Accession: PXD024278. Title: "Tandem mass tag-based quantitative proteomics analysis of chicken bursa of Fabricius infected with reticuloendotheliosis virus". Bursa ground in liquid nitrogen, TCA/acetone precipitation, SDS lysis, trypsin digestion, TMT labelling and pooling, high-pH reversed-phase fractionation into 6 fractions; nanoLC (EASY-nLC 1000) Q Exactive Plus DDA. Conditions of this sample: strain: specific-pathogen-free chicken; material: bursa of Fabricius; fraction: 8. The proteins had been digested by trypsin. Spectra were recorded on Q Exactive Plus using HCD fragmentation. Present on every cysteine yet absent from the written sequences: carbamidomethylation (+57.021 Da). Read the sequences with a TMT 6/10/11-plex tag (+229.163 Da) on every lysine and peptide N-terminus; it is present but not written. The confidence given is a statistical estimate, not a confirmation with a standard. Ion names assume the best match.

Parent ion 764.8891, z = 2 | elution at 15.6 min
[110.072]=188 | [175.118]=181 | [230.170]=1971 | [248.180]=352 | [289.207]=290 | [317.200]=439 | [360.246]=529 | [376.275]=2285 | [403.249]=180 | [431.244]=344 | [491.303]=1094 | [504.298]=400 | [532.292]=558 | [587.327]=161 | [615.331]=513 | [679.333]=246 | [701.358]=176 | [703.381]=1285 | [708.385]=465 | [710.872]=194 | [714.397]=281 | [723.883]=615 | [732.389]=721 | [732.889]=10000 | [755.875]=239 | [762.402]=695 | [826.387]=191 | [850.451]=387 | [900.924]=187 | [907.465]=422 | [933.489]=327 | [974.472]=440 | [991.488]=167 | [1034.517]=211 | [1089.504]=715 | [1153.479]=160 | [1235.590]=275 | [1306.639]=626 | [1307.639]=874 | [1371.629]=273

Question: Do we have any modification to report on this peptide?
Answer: Yes, the peptide has oxidation on M4.

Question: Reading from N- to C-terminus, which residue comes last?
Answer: Lysine, K.

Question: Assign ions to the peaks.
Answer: 376.275 [y1]; 491.303 [y2]; 703.381 [y4]; 850.451 [y5]; 317.200 [b1]; 431.244 [b2]; 532.292 [b3]; 679.333 [b4]; 826.387 [b5]; 933.489 [y6-CH4SO]; 615.331 [b4-CH4SO]; 762.402 [b5-CH4SO]; 974.472 [b7-CH4SO]; 1089.504 [b8-CH4SO]; 289.207 [a1]; 403.249 [a2]; 504.298 [a3]; 732.889 [p-CH4SO 2+]; 755.875 [p-H2O 2+]; 230.170 [tag ion]

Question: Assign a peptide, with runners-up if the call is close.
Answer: SNTM[Oxidation]FPDDK
Assignment confidence: 0.99

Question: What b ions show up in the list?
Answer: b1, b2, b3, b4 and b5.

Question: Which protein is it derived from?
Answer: non-specific serine/threonine protein kinase (SLK, E1BQV7), residues 376 to 384.

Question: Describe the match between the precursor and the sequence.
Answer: Compared with the calculated m/z (764.8895), the error amounts to -0.6 ppm.